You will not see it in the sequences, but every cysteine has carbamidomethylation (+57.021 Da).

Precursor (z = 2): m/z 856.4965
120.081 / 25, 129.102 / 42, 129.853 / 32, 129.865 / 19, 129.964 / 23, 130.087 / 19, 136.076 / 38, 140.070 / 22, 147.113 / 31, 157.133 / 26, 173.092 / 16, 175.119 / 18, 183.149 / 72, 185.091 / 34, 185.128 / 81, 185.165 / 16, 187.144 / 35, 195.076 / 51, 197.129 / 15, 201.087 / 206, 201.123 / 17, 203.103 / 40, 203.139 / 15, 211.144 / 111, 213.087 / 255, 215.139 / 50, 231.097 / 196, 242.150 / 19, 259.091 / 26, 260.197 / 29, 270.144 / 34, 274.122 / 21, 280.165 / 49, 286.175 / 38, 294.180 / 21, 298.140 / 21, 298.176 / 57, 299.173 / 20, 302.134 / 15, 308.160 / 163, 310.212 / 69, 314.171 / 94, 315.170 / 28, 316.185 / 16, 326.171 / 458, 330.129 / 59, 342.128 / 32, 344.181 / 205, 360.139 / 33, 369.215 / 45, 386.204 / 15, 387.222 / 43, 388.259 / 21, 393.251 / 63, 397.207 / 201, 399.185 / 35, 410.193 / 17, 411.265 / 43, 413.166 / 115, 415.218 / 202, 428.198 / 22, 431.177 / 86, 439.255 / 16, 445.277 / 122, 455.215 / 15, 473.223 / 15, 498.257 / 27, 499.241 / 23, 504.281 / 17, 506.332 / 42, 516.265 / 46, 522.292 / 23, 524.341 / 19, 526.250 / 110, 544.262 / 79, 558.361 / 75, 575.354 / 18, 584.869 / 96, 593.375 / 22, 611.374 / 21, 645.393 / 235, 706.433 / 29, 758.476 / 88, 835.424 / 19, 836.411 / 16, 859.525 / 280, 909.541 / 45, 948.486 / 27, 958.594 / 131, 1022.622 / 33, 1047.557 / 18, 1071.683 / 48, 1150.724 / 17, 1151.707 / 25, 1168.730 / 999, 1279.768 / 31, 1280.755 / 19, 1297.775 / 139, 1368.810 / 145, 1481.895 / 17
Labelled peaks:
| m/z | ion |
|---|---|
| 147.113 | y1 +K |
| 260.197 | y2 +I |
| 388.259 | y3 +Q |
| 445.277 | y4 +G |
| 558.361 | y5 +L |
| 645.393 | y6 +S |
| 758.476 | y7 +I |
| 859.525 | y8 +T |
| 958.594 | y9 +V |
| 1071.683 | y10 +L |
| 1168.730 | y11 +P |
| 584.869 | y11²⁺ |
| 1297.775 | y12 +E |
| 1368.810 | y13 +A |
| 1481.895 | y14 +I |
| 231.097 | b2 +ET |
| 344.181 | b3 +I |
| 415.218 | b4 +A |
| 544.262 | b5 +E |
| 129.102 | y1-H2O |
| 130.087 | y1-NH3 |
| 1150.724 | y11-H2O |
| 1151.707 | y11-NH3 |
| 1279.768 | y12-H2O |
| 1280.755 | y12-NH3 |
| 213.087 | b2-H2O |
| 326.171 | b3-H2O |
| 397.207 | b4-H2O |
| 526.250 | b5-H2O |
| 203.103 | a2 |
| 316.185 | a3 |
| 387.222 | a4 |
| 516.265 | a5 |
| 157.133 | int IA-CO |
| 173.092 | int AE-CO |
| 183.149 | int PL-CO |
| 185.128 | int IA |
| 187.144 | int TI-CO |
| 197.129 | int TI-H2O |
| 201.087 | int AE |
| 201.123 | int VT |
| 211.144 | int PL |
| 215.139 | int TI |
| 242.150 | int QI |
| 286.175 | int TIA |
| 298.140 | int AEP |
| 299.173 | int LGQ |
| 310.212 | int PLV |
| 314.171 | int IAE |
| 386.204 | int SLGQ |
| 439.255 | int EPLV |
| 524.341 | int PLVTI |
| 611.374 | int PLVTIS |
Likeliest peptide: ETIAEPLVTISLGQIK [0.99]
Elemental formula: C77H134N18O25; Error: +1.0 ppm; Intensity explained: 77%; Bonds covered: 14 of 15; Protein: Carboxylic ester hydrolase (PSYICH_LOCUS3171, A0A9P0CPX3); Precursor neutral mass: 1710.978 Da; Termini: one end was not made by the enzyme; Residues the ladder does not order: E1-T2

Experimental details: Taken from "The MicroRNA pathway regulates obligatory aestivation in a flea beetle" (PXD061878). Biological source: Psylliodes chrysocephalus. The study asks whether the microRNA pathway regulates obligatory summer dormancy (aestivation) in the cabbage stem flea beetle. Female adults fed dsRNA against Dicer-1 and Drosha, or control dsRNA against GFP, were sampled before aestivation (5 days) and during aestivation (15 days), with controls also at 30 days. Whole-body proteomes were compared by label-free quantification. Sample details: material: whole body, adult females (pool of 4). The proteins had been digested by trypsin. Instrument: Q Exactive (fragmentation by HCD).